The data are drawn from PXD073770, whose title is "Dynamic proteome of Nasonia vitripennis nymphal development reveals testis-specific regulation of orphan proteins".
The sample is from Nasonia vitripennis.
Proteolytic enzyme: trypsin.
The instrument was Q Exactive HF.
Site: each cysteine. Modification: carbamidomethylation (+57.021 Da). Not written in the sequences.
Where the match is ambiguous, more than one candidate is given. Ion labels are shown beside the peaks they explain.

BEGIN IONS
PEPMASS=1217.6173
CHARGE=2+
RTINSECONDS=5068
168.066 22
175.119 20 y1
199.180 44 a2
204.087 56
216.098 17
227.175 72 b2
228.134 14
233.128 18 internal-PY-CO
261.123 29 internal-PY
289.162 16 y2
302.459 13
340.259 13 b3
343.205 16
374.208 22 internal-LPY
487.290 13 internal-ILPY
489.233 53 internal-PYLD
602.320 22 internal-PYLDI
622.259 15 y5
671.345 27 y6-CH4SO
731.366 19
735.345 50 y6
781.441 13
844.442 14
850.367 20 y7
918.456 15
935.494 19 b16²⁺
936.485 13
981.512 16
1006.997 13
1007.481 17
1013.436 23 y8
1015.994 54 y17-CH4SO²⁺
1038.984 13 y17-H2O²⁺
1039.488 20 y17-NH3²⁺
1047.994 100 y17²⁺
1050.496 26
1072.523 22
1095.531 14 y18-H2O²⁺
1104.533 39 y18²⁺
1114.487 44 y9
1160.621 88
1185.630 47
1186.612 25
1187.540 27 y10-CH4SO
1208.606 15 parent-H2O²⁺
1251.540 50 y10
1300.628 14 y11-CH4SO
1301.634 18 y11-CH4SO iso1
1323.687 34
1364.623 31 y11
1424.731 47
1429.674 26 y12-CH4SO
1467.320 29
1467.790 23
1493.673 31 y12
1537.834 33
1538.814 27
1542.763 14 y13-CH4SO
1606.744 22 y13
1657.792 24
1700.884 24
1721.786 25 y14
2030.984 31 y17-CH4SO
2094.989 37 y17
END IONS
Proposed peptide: LILPYLDIELHTYDLGM[Oxidation]ENR
Certainty: very high
Mods: oxidation on M17; Molecular formula: C110H172N26O34S; Error: -2.0 ppm; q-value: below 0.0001; Protein: Isocitrate dehydrogenase [NADP] (A0A7M7GAJ9); Residues: 100-119; Protein's organism: Nasonia vitripennis; Observed mass: 2433.220 Da; Stretches of unproven order: P4-L6, M17-E18